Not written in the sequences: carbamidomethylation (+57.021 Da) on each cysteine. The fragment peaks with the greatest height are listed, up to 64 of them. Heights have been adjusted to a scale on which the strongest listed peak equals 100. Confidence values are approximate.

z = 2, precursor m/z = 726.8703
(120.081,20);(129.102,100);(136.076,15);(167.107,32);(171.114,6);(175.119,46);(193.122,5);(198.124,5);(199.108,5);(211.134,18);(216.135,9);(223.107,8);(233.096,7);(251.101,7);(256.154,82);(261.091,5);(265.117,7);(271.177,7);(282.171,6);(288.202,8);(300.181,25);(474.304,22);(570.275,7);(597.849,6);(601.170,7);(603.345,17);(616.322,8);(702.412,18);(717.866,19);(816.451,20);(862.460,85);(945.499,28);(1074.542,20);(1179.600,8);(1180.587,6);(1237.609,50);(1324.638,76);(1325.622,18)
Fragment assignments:
m/z 175.119: y1 +R
m/z 288.202: y2 +I
m/z 474.304: y4 +SV
m/z 603.345: y5 +E
m/z 702.412: y6 +V
m/z 816.451: y7 +N
m/z 945.499: y8 +E
m/z 1074.542: y9 +E
m/z 1237.609: y10 +Y
m/z 1324.638: y11 +S
m/z 216.135: b2 +KS
m/z 271.177: y2-17
m/z 198.124: b2-18
m/z 199.108: b2-17
m/z 717.866: prec-18^2
m/z 223.107: SY-28 internal
m/z 251.101: SY internal
m/z 136.076: imm(Y)
Plausible peptides:
#1 KSYEENVESVIR (prob. 99%)
Modifications: none; Calculated monoisotopic mass: 1451.7256 Da; Error: +0.3 ppm; Cleavages seen: 10 of 11; From protein: Dipeptidyl-peptidase (MXAN_3774, Q1D5W7); Position in protein: 532-543; Taxon: Myxococcus xanthus

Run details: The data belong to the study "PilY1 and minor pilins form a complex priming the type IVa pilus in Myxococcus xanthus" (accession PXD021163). Sample organism: Myxococcus xanthus DK 1622. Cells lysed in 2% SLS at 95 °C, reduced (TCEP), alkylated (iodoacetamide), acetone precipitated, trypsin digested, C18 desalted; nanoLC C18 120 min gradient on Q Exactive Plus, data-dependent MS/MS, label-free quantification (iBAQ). Sample details: strain: DK1622 derivative. Enzyme used for proteolysis: trypsin.